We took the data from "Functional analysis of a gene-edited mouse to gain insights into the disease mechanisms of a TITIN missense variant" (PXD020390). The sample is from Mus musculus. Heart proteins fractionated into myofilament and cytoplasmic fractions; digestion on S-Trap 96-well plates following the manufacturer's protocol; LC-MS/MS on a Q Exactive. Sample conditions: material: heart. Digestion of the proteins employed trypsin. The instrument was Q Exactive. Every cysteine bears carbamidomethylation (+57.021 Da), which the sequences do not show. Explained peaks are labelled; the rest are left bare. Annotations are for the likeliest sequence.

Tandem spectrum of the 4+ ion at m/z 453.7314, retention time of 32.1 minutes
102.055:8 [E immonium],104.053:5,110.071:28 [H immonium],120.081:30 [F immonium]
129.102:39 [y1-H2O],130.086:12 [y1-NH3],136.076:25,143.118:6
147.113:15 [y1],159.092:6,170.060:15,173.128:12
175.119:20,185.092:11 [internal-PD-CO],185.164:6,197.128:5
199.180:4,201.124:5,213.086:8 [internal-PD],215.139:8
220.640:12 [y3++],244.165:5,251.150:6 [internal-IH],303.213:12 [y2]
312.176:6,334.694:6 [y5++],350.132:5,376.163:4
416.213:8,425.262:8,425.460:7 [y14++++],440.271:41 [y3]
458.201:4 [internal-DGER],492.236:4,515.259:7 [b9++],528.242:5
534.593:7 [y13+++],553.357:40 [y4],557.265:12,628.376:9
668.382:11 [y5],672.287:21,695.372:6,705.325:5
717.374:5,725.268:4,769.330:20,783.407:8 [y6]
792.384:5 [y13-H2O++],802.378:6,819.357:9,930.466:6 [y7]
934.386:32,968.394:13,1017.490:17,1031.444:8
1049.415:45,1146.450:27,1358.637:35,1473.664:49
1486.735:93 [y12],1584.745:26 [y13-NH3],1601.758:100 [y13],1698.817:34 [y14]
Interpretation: IPDGERVDFDDIHRK
Match confidence: very high, 99%
Molecular formula: C78H122N24O26
Calculated monoisotopic mass: 1810.8962 Da
Protein match: Troponin T, cardiac muscle (Tnnt2, P50752)
Neutral mass: 1810.896 Da